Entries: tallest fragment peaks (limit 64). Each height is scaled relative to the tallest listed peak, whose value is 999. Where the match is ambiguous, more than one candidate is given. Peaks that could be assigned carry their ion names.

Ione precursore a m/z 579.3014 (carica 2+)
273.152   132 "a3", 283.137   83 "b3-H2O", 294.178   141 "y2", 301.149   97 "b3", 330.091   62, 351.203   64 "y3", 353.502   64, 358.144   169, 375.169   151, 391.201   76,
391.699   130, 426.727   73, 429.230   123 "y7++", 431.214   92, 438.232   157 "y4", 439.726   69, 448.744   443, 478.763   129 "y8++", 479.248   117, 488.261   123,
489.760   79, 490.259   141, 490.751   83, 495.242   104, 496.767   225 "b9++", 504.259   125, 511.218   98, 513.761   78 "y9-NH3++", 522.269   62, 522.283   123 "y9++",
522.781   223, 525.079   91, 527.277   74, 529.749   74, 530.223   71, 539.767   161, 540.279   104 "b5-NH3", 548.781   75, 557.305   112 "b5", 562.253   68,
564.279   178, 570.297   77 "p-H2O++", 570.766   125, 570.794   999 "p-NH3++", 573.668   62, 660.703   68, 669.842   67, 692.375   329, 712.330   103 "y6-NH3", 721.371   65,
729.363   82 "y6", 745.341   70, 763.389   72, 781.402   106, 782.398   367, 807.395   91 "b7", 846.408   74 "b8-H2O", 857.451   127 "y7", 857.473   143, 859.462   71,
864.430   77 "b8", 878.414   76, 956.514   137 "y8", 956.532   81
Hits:
#1 NSVKQYSGKF 99%
PTMs: none
Chemical formula: C52H80N14O16
Calculated mass: 1156.5877 Da
Error: +0.5 ppm
Matched intensity: 40%
From protein: Heterogeneous nuclear ribonucleoprotein K (Hnrnpk, P61979)
Protein positions: 453-462
Protein's organism: Mus musculus
Measured neutral mass: 1156.588 Da

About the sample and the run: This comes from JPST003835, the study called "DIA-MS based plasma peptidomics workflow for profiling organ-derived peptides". The biological material was derived from Mus musculus. Experimental condition: material: pancreas; extract: endogenous peptide extract. No enzymatic digestion preceded the measurement of these peptides. Instrument = timsTOF HT.